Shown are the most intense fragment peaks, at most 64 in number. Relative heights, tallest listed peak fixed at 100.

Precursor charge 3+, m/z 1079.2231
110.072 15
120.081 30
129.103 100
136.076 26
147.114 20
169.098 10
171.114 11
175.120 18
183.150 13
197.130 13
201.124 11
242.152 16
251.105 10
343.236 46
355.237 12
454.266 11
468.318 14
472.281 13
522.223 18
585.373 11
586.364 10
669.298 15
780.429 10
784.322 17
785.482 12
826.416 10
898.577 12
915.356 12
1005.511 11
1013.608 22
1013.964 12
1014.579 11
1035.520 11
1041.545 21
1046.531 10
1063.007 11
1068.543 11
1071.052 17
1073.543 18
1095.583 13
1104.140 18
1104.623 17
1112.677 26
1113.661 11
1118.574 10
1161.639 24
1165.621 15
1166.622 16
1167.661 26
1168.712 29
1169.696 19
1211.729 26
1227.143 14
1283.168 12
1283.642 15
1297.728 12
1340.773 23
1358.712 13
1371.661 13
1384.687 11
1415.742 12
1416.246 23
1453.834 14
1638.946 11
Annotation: 147.114 -> y1 | 343.236 -> y3 | 472.281 -> y4 | 585.373 -> y5 | 785.482 -> y7 | 898.577 -> y8 | 1013.608 -> y9 | 1112.677 -> y10 | 1211.729 -> y11 | 1340.773 -> y12 | 1638.946 -> y15 | 1104.140 -> y21^2 | 522.223 -> b4 | 669.298 -> b5 | 784.322 -> b6 | 915.356 -> b7 | 129.103 -> y1-H2O | 454.266 -> y4-H2O | 251.105 -> a2 | 1073.543 -> precursor-NH3^3 | 120.081 -> imm(F) | 136.076 -> imm(Y)
Potential peptides: {"DYKDFDMNGNKVGIGQLEVVDLSILEPVK": 0.90}
Modified residues: none
Elemental formula: C144H231N35O47S
Monoisotopic mass: 3234.6482 Da
Precursor error: -0.2 ppm
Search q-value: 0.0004
Source protein: inorganic diphosphatase (ppaC, Q72BJ9)
Position in protein: 201-229
Species: Nitratidesulfovibrio vulgaris
Neutral mass: 3234.647 Da
Order taken from the database: D1-D4, G9-I14, G15-L17, S23-I24, P27-V28

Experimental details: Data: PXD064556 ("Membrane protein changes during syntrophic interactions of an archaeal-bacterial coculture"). Organisms in this study: Nitratidesulfovibrio vulgaris str. Hildenborough and Methanococcus maripaludis S2. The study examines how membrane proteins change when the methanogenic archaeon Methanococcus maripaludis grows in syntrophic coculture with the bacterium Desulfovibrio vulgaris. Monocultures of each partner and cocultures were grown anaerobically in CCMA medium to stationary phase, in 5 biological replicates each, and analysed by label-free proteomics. Sample conditions: material: whole cells; medium: CCMA medium, anaerobic, 37 °C; time: stationary phase. Enzyme used for proteolysis: trypsin. Spectra from Orbitrap Exploris 480, fragmentation method HCD.